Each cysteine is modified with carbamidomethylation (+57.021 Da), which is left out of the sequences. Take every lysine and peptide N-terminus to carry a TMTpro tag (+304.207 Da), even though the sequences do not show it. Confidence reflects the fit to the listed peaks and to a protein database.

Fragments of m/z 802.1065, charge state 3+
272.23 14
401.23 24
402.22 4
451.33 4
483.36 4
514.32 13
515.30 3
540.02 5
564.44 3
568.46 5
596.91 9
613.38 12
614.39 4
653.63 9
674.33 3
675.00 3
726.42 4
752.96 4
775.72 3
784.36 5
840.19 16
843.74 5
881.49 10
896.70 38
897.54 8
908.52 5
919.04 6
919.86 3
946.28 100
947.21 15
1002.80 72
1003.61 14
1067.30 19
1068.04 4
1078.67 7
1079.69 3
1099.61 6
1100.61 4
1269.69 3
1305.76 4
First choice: ASFGQLGLGGIDEEIVLEPR - 0.99
Theoretical neutral mass: 2403.2970 Da
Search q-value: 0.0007
Protein's organism: Homo sapiens
Peptide ends: one end was not made by the enzyme
Matched peaks: 272.23 [y2], 401.23 [y3], 514.32 [y4], 613.38 [y5], 726.42 [y6], 1099.61 [y9], 1269.69 [y11], 908.52 [b6], 1078.67 [b8], 596.91 [b10(2+)], 1305.76 [b11], 653.63 [b11(2+)], 775.72 [b13(2+)], 840.19 [b14(2+)], 896.70 [b15(2+)], 946.28 [b16(2+)], 1002.80 [b17(2+)], 1067.30 [b18(2+)], 402.22 [y3 isotope], 515.30 [y4 isotope], 614.39 [y5 isotope], 1079.69 [b8 isotope], 1100.61 [y9 isotope]

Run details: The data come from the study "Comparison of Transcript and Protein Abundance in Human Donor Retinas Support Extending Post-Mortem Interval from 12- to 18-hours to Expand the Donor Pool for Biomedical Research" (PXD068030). Species sampled: Homo sapiens. Conditions of this sample: material: retina (macular punch inferior to fovea); mixed in multiplex: post-mortem interval 12 h and 18 h, 7 donors; fraction: high pH fraction 24% acetonitrile. The protease here was trypsin. The fragmentation method was CID, and the measurements were made on Orbitrap Eclipse. Fragment m/z values are accurate only to about 0.5.